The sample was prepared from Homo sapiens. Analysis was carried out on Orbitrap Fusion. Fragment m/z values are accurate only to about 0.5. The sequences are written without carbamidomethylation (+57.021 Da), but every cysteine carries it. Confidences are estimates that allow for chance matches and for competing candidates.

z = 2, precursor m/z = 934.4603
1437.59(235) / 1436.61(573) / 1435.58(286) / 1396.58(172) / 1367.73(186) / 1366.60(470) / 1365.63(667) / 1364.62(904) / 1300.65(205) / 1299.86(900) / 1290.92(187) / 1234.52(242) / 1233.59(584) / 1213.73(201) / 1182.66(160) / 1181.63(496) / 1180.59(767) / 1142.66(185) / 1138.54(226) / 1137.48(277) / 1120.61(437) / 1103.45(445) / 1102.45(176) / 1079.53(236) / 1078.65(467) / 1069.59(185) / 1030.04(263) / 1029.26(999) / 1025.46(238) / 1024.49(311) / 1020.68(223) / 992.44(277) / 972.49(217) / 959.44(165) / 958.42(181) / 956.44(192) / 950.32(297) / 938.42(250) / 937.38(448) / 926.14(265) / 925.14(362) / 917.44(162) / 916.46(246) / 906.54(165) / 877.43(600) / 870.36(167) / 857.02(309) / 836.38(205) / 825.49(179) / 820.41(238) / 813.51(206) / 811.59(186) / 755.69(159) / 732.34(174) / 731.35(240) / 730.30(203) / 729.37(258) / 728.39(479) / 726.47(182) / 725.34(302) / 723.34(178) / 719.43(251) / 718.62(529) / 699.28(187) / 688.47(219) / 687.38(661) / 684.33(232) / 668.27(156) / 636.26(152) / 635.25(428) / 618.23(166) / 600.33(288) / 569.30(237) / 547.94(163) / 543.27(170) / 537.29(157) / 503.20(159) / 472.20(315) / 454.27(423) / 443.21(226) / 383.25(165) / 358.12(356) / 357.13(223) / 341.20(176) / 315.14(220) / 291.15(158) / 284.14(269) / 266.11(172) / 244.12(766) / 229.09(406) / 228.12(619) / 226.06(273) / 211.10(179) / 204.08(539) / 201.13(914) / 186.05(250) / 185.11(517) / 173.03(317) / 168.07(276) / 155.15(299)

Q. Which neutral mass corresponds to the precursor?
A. A neutral mass of 1866.906 Da follows from (m/z − 1.00728) × 2.

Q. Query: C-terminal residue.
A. K, that is, lysine.

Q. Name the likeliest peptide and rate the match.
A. DIENYIQDGK[Label:13C(6)15N(2)]DDYK[Label:13C(6)15N(2)]K[Label:13C(6)15N(2)] (confident)

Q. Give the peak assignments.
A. 155.15 y(1) | 291.15 y(2) | 454.27 y(3) | 569.30 y(4) | 684.33 y(5) | 820.41 y(6) | 877.43 y(7) | 992.44 y(8) | 1120.61 y(9) | 1233.59 y(10) | 358.12 b(3) | 472.20 b(4) | 635.25 b(5) | 211.10 b(2)-H2O | 618.23 b(5)-NH3 | 731.35 b(6)-NH3 | 201.13 a(2) | 1396.58 b(12)-H2O or y(11) | 925.14 parent-H2O(2+) | 636.26 b(5)+i | 1234.52 y(10)+i

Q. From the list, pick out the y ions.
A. y1, y2, y3, y4, y5, y6, y7, y8, y9 and y10.

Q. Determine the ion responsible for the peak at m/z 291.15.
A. Assignment for m/z 291.15: y(2), i.e. the last 2 residues (KK), charge 1+.